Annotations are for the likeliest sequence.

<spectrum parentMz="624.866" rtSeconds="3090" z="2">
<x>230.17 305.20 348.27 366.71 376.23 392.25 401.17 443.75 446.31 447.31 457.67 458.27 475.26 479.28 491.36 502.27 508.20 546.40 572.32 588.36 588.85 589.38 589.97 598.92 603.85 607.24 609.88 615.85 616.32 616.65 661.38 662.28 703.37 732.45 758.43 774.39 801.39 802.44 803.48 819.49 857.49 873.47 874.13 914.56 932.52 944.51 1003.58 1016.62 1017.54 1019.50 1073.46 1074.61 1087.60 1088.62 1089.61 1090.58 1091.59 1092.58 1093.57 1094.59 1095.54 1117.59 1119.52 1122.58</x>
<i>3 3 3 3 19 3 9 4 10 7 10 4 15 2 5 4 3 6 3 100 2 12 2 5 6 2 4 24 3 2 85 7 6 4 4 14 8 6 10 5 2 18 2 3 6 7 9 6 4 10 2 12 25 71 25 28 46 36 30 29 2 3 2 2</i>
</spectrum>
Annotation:
| m/z | ion |
|---|---|
| 588.36 | y6 |
| 703.37 | y7 |
| 774.39 | y8 |
| 873.47 | y9 |
| 376.23 | b1 |
| 475.26 | b2 |
| 546.40 | b3 |
| 661.38 | b4 |
| 732.45 | b5 |
| 819.49 | b6 |
| 932.52 | b7 |
| 1003.58 | b8 |
| 1074.61 | b9 |
| 801.39 | b6-H2O |
| 914.56 | b7-H2O |
| 348.27 | a1 |
| 615.85 | precursor-H2O++ |
| 662.28 | b4 iso1 |
Assignment: (tmtpro)-AVADASLAAR
How sure: 0.99
Modified residues: a TMTpro tag on the N-terminus
Cleavages seen: 9 of 9
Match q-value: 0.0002
Species: Streptomyces formicae
Measured neutral mass: 1247.717 Da
Residues whose order the peaks leave open: none

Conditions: The sample was prepared from Streptomyces formicae. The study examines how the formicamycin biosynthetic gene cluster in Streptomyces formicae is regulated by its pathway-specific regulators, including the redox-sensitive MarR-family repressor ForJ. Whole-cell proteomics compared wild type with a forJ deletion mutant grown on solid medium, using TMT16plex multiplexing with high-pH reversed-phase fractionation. Recorded for this sample: material: whole-cell biomass; medium: SFM agar; time: 5 days growth. The proteins underwent trypsin digestion. The instrument in this experiment was Orbitrap Eclipse; ions were fragmented by CID. Fragments were measured at unit resolution, so match them within 0.5 m/z.